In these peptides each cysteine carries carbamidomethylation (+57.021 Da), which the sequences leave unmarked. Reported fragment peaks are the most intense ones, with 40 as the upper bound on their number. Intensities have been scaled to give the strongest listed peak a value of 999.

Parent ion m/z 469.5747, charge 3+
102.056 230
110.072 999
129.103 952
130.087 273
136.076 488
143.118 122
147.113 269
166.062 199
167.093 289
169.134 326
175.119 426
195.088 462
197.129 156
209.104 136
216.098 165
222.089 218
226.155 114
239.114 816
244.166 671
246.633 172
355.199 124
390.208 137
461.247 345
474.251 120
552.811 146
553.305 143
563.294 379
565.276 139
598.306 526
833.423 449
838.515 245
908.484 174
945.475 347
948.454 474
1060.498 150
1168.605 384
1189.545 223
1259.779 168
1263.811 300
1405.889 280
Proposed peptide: THPVTM[+15.9949]HITEPK
Confidence in the match: 0.90
Theoretical neutral mass: 1405.7024 Da; Matched intensity: 41%; Bonds covered: 4 of 11; Organism: Trypanosoma brucei; Neutral mass: 1405.702 Da
Fragment matches: [(102.056, "immonium E"), (110.072, "immonium H"), (129.103, "y1-H2O"), (130.087, "y1-NH3"), (147.113, "y1"), (226.155, "y2-H2O"), (239.114, "b2"), (244.166, "y2"), (355.199, "y3-H2O"), (390.208, "y10^3+"), (474.251, "y4"), (908.484, "y8-CH4SO"), (1168.605, "y10")]

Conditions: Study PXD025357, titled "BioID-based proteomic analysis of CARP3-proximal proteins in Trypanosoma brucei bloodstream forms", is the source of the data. The origin of the sample is Trypanosoma brucei. The sample: material: cells; time: bloodstream form. Digest: trypsin. Spectra from Q Exactive. Fragment peaks have been charge-reduced to 1+ wherever their charge could be determined.